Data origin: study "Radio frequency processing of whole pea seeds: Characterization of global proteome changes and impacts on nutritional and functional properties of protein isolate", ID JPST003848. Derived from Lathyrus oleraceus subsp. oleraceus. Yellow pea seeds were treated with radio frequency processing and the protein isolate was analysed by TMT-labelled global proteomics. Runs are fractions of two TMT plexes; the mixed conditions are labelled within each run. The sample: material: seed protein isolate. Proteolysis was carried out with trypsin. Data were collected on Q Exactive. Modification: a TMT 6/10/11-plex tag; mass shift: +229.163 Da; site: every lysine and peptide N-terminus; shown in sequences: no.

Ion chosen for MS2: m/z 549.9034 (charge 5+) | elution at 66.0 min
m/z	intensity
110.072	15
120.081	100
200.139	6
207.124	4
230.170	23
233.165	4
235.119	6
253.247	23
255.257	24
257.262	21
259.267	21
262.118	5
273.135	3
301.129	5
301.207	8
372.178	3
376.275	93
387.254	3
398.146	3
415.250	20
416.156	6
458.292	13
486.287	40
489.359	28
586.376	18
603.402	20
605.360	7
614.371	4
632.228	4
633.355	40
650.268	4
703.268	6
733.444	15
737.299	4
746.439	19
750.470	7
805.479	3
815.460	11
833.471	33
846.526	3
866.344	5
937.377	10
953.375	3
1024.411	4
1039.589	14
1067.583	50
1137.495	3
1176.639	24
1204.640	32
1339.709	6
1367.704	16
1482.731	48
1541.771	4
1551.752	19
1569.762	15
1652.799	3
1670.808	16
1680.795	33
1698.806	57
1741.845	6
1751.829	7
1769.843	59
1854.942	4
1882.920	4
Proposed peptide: ANAFLSPHHYDSEAILFNIK
ID confidence: 99%
Mods: only the fixed ones
Formula: C122[13C]8H195N29[15N]2O34
Theoretical neutral mass: 2744.4692 Da
Error: +4.2 ppm
Intensity explained: 87%
From protein: p54 protein (p54, O49927)
Taxon: Pisum sativum
Peak annotations:
imm(H)	110.072
imm(F)	120.081
PH-CO internal	207.124
whole tag	230.170
PH internal	235.119
FN internal	262.118
HY-CO internal	273.135
HY internal	301.129
b1	301.207
PHH internal	372.178
y1	376.275
a2	387.254
b2	415.250
HYD internal	416.156
a3	458.292
b3	486.287
y2	489.359
y3-NH3	586.376
y3	603.402
a4	605.360
b4	633.355
PHHYD internal	650.268
y4-NH3	733.444
PHHYDS internal	737.299
b5	746.439
y4	750.470
a6	805.479
b6-H2O	815.460
b6	833.471
y5-NH3	846.526
a8	1039.589
b8	1067.583
a9	1176.639
b9	1204.640
a10	1339.709
b10	1367.704
b11	1482.731
a12	1541.771
b12-H2O	1551.752
b12	1569.762
a13	1670.808
b13-H2O	1680.795
b13	1698.806
a14	1741.845
b14-H2O	1751.829
b14	1769.843
a15	1854.942
b15	1882.920